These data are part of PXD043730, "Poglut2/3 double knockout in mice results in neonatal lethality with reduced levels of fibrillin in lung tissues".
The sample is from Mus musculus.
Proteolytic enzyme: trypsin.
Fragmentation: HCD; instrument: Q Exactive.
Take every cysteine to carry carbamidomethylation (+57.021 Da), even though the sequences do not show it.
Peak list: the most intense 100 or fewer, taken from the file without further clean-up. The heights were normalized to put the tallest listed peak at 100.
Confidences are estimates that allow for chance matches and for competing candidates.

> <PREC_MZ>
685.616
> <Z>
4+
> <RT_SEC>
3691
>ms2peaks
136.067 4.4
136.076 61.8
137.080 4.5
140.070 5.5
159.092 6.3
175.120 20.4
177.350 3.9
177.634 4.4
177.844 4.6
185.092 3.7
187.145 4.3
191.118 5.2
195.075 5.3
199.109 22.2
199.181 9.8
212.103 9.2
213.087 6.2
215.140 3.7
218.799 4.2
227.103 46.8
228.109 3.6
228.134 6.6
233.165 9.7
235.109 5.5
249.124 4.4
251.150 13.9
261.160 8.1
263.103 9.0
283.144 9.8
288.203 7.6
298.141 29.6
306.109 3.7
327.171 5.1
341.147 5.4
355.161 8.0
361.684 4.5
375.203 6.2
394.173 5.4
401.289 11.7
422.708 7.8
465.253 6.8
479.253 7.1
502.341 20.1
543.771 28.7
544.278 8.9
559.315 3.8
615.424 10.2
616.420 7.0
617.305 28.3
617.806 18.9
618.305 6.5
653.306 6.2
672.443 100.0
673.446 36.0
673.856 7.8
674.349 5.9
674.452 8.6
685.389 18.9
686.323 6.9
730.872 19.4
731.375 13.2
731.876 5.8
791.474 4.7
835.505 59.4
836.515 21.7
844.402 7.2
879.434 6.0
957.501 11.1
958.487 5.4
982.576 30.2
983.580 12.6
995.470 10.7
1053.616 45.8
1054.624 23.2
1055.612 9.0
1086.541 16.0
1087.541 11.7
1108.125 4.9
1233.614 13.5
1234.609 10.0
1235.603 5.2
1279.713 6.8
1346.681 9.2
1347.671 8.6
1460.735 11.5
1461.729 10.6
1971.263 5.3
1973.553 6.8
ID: LHLDHNNIEFINPEAFYGLTLLR (prob. 99%)
Intensity explained: 80%
Cleavages seen: 17 of 22
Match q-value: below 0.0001
Protein match: Immunoglobulin superfamily member 10 (Igsf10, Q3V1M1)
Protein's organism: Mus musculus
Observed mass: 2738.435 Da
Ion assignments:
175.12  y1
288.20  y2
401.29  y3
502.34  y4
615.42  y5
672.44  y6
835.51  y7
982.58  y8
1053.62  y9
1279.71  y11
251.15  b2
479.25  b4
844.40  b7
422.71  b7²⁺
957.50  b8
1086.54  b9
543.77  b9²⁺
1233.61  b10
617.31  b10²⁺
1346.68  b11
673.86  b11²⁺
1460.74  b12
730.87  b12²⁺
879.43  b15²⁺
187.15  LT-CO internal
199.11  PE-CO internal
212.10  NP internal
215.14  LT internal
227.10  PE internal
228.13  NI internal
233.17  FI-CO internal
261.16  FI internal
298.14  PEA internal
341.15  NPE internal
375.20  FIN internal
136.08  Imm-Y
137.08  Imm-Y isotope
228.11  PE internal isotope
544.28  b9²⁺ isotope
617.81  b10²⁺ isotope
618.31  b10²⁺ 2nd isotope
673.45  y6 isotope
674.45  y6 2nd isotope
731.38  b12²⁺ isotope
731.88  b12²⁺ 2nd isotope
836.52  y7 isotope
983.58  y8 isotope
1054.62  y9 isotope
1087.54  b9 isotope
1234.61  b10 isotope
1235.60  b10 2nd isotope
1461.73  b12 isotope